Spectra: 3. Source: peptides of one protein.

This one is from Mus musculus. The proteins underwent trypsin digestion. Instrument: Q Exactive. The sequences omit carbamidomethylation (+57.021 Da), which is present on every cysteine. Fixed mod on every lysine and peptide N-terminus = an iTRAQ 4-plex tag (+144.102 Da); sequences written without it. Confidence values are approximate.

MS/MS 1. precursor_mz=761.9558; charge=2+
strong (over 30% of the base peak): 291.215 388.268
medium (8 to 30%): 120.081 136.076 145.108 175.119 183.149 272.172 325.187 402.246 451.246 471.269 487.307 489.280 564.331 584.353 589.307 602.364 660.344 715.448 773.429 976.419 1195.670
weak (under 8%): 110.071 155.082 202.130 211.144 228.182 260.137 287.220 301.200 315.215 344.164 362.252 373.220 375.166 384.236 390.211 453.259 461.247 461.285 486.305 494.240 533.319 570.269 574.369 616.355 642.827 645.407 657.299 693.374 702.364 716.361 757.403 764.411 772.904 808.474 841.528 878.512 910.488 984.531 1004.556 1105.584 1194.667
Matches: {"GLSSLLYGSIPK": "high"}
Fragment matches:
y1 +K 291.215
y2 +P 388.268
y5 +GSI 645.407
y6 +Y 808.474
y7(2+) +L 461.285
b1 +G 202.130
b2 +L 315.215
b3 +S 402.246
b4 +S 489.280
b5 +L 602.364
b6 +L 715.448
b7 +Y 878.512
b3-H2O 384.236
b4-H2O 471.269
b5-H2O 584.353
b9-H2O 1004.556
a2 287.220
a5 574.369
IP-CO internal 183.149
IP internal 211.144
immonium Y 136.076
whole tag 145.108

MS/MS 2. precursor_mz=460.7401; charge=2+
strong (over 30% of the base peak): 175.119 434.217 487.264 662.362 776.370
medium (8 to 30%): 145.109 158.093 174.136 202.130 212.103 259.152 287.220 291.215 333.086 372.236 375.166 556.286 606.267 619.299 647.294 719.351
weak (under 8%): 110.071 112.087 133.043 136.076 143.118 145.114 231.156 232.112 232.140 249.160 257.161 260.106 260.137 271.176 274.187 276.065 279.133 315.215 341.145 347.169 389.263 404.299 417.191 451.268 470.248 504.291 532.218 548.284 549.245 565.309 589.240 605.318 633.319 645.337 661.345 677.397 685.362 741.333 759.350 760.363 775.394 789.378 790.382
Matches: {"GIGDCVR": "high"}
Fragment matches:
y1 +R 175.119
y2 +V 274.187
y3 +C 434.217
y4 +D 549.245
y5 +G 606.267
y6 +I 719.351
b1 +G 202.130
b2 +I 315.215
b3 +G 372.236
b4 +D 487.264
b5 +C 647.294
y1-NH3 158.093
y2-NH3 257.161
y3-NH3 417.191
y4-NH3 532.218
y5-NH3 589.240
a1 174.136
a2 287.220
a5 619.299
CV-CO internal 232.112
CV internal 260.106
DC internal 276.065
GDC internal 333.086
immonium R-NH3 112.087
immonium C(cam) 133.043
whole tag 145.109

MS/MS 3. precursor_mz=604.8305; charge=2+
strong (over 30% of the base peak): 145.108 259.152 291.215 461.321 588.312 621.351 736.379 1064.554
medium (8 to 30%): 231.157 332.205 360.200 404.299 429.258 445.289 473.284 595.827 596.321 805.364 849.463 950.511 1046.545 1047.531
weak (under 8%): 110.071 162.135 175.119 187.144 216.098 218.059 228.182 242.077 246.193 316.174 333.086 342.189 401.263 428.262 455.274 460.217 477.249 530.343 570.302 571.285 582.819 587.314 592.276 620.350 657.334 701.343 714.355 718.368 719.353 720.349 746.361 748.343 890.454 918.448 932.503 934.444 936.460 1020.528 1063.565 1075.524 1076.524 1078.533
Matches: {"NTLDCGLK": "high"}
Fragment matches:
y1 +K 291.215
y2 +L 404.299
y3 +G 461.321
y4 +C 621.351
y5 +D 736.379
y6 +L 849.463
y7 +T 950.511
b1 +N 259.152
b2 +T 360.200
b3 +L 473.284
b4 +D 588.312
b5 +C 748.343
b6 +G 805.364
b7 +L 918.448
y5-H2O 718.368
y5-NH3 719.353
y7-H2O 932.503
b2-H2O 342.189
b3-H2O 455.274
b4-H2O 570.302
b4-NH3 571.285
a1 231.157
a2 332.205
a3 445.289
a5 720.349
a7 890.454
p-H2O(2+) 595.827
p-NH3(2+) 596.321
CG internal 218.059
DCG internal 333.086
whole tag 145.108

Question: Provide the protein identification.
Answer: Tricarboxylate transport protein, mitochondrial (Slc25a1, Q8JZU2).

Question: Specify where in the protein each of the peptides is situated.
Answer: GIGDCVR (66-72), GLSSLLYGSIPK (86-97), NTLDCGLK (258-265).

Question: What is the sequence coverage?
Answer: 27 of the 311 residues, or 9%.